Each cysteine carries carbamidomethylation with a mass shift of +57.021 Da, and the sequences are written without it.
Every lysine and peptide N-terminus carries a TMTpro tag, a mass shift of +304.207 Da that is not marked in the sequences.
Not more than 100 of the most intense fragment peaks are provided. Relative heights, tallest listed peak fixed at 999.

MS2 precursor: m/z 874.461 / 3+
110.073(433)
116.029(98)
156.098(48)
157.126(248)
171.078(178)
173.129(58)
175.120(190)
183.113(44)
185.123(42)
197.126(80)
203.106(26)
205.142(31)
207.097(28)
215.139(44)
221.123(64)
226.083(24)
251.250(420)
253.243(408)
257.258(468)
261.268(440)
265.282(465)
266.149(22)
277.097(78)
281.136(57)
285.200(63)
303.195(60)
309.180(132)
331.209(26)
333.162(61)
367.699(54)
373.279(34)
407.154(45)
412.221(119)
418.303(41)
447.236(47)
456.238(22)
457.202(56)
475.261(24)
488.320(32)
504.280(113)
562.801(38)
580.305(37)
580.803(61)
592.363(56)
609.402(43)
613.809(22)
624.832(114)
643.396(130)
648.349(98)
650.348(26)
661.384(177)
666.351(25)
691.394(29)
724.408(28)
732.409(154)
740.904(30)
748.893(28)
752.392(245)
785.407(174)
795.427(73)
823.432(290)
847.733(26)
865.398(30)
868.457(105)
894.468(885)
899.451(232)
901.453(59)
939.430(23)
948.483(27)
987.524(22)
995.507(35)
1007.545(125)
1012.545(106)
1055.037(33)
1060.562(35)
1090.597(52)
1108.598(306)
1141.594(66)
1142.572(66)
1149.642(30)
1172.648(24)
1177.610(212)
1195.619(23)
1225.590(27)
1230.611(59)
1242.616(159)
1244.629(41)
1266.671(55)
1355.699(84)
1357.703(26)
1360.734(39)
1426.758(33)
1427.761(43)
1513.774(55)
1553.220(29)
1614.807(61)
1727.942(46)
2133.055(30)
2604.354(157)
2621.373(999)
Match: LSSCAALTSALTELNHCLSLR
Match confidence: 99%
Calculated mass: 2620.3637 Da | Explained intensity: 47% | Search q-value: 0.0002 | Neutral mass: 2620.361 Da | Order not fixed by the main ion series: L18-L20
Annotated peaks:
175.120	y1 +R
488.320	y4 +LSL
648.349	y5 +C
785.407	y6 +H
899.451	y7 +N
1012.545	y8 +L
1141.594	y9 +E
1242.616	y10 +T
1355.699	y11 +L
1426.758	y12 +A
1513.774	y13 +S
1614.807	y14 +T
1727.942	y15 +L
418.303	b1 +L
592.363	b3 +SS
752.392	b4 +C
823.432	b5 +A
894.468	b6 +A
1007.545	b7 +L
1108.598	b8 +T
1195.619	b9 +S
1266.671	b10 +A
987.524	b16(2+)
995.507	y8-NH3
1225.590	y10-NH3
748.893	y13-NH3(2+)
1090.597	b8-H2O
1177.610	b9-H2O
868.457	precursor-H2O(3+)
2621.373	precursor
110.073	imm. H
1427.761	y12 M+1

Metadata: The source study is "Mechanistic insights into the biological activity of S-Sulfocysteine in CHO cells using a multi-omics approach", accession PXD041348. The biological source of the sample is Cricetulus griseus. Recorded for this sample: run type: fraction series; strain: CHO-K1 GS; material: cells; extract: tryptic peptides, high pH reversed-phase fraction; fraction: fraction 4. Protease used: trypsin. Instrument = timsTOF Pro.